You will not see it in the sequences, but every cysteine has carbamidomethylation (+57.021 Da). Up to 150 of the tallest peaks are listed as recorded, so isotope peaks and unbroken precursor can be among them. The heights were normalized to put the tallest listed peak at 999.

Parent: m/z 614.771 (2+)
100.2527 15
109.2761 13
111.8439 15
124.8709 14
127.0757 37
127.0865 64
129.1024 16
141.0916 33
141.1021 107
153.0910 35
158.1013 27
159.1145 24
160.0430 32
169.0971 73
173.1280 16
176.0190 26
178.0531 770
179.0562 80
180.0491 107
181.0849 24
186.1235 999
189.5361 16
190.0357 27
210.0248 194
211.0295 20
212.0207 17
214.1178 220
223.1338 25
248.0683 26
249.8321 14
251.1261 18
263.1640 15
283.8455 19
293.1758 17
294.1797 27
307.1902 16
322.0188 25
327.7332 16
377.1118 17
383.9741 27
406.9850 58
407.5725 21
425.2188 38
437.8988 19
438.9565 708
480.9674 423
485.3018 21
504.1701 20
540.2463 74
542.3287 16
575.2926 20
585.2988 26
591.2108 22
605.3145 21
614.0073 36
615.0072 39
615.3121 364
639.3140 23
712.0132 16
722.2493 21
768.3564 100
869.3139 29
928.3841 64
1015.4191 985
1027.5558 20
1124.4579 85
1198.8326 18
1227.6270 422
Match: NVSCEVDMFK
Confidence: 99%
Elemental formula: C51H81N13O18S2; Calculated mass: 1227.5264 Da; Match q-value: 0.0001; Protein match: Polyribonucleotide nucleotidyltransferase 1, mitochondrial (PNPT1, Q8TCS8); Taxon: Homo sapiens; Precursor neutral mass: 1227.527 Da
Fragment assignments:
- y1-18, 129.1024
- a2, 186.1235
- b2, 214.1178
- y2, 294.1797
- int(SCE), 377.1118
- y3, 425.2188
- int(CEVD), 504.1701
- y4, 540.2463
- y5, 639.3140
- y6, 768.3564
- y7, 928.3841
- y8, 1015.4191

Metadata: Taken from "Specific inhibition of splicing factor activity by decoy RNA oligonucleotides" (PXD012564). The sample was taken from Homo sapiens. The sample: strain: HEK293; material: nuclear extract; extract: biotinylated RNA oligonucleotide pull-down. Proteins were cut into peptides with trypsin. The peptides were measured on Q Exactive. Multiply charged fragments may be listed at their singly charged m/z, since the data were charge-deconvoluted.